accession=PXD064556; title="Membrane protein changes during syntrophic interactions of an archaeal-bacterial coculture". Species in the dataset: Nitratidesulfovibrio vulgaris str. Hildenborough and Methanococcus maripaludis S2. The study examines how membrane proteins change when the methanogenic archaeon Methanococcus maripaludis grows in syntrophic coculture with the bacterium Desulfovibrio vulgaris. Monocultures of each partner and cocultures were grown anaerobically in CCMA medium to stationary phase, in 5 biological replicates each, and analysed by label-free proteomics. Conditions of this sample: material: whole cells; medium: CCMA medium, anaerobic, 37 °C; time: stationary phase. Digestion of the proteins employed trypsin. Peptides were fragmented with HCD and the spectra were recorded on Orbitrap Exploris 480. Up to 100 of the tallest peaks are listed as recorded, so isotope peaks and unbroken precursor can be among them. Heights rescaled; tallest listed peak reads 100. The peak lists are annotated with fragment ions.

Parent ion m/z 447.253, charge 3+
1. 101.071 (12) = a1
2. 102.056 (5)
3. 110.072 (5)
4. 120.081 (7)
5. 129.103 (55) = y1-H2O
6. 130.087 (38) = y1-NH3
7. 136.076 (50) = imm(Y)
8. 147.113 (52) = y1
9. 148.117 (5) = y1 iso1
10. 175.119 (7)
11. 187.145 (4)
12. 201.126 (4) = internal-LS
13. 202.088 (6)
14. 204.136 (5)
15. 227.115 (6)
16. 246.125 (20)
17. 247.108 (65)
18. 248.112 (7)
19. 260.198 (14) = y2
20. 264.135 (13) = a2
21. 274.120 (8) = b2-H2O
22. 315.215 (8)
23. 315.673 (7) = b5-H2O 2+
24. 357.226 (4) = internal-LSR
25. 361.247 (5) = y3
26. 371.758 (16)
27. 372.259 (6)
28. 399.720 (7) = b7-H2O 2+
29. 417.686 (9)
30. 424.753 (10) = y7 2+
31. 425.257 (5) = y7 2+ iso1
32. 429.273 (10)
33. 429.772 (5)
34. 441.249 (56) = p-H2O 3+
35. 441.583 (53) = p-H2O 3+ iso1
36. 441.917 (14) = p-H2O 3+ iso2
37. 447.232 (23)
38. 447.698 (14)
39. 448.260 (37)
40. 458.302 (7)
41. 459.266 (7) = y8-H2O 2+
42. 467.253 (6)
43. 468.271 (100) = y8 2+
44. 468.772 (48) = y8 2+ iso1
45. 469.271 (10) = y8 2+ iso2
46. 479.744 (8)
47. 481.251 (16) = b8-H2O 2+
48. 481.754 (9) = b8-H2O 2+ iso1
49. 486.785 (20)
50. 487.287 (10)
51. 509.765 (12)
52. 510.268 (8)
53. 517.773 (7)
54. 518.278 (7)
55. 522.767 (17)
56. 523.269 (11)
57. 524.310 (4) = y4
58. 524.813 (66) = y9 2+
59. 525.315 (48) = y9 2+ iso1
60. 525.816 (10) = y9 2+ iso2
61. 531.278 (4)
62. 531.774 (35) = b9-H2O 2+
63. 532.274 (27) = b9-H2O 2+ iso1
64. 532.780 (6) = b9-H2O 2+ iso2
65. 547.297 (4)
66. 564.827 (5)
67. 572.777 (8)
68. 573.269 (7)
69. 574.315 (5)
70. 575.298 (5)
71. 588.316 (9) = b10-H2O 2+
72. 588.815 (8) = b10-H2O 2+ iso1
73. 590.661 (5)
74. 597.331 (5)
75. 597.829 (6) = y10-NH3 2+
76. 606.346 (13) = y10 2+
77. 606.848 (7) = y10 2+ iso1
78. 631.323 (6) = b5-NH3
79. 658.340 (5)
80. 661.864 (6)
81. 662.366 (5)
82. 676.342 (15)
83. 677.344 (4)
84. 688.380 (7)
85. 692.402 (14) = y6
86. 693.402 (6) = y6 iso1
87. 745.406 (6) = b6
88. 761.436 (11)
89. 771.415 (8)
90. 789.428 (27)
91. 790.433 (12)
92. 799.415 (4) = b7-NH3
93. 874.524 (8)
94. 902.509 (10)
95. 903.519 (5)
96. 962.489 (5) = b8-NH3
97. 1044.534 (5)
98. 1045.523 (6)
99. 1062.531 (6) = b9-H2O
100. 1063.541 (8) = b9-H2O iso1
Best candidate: QYLSRPAYTLK, probability 99%
PTMs: none | Elemental formula: C62H98N16O17 | Intensity explained: 62% | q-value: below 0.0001 | Protein: glycogen phosphorylase (DVU_2349, Q729K1) | Organism: Nitratidesulfovibrio vulgaris | Observed mass: 1338.737 Da | Stretches of unproven order: none